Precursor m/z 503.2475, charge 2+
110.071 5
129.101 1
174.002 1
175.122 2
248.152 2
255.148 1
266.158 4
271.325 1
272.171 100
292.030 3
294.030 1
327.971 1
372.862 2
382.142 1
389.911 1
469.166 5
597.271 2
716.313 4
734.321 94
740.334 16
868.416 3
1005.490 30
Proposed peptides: {"HKSHEDPR": 0.99}
Backbone bonds with an ion: 4 of 7
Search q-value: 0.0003
Residues the ladder does not order: S3-D6
Assignments:
| m/z | ion |
|---|---|
| 110.071 | imm. H |
| 175.122 | y1 |
| 248.152 | b2-H2O |
| 255.148 | y2-NH3 |
| 266.158 | b2 |
| 272.171 | y2 |
| 469.166 | internal SHED |
| 716.313 | b6-H2O |
| 734.321 | b6 |
| 740.334 | y6 |
| 868.416 | y7 |
| 1005.490 | precursor |

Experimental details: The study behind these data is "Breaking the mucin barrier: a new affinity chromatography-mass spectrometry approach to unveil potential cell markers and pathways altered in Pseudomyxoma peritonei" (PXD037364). The study's record names Homo sapiens and Trypanosoma cruzi cruzi. The study develops an affinity chromatography protocol to deplete glycoproteins, albumin and immunoglobulins from mucinous pseudomyxoma peritonei tumours so that their proteome can be measured. Soft and hard mucin samples from low- and high-grade tumours were compared with control appendix and normal colon tissue by SWATH label-free quantification. Protease: trypsin. Acquisition was done on TripleTOF 6600.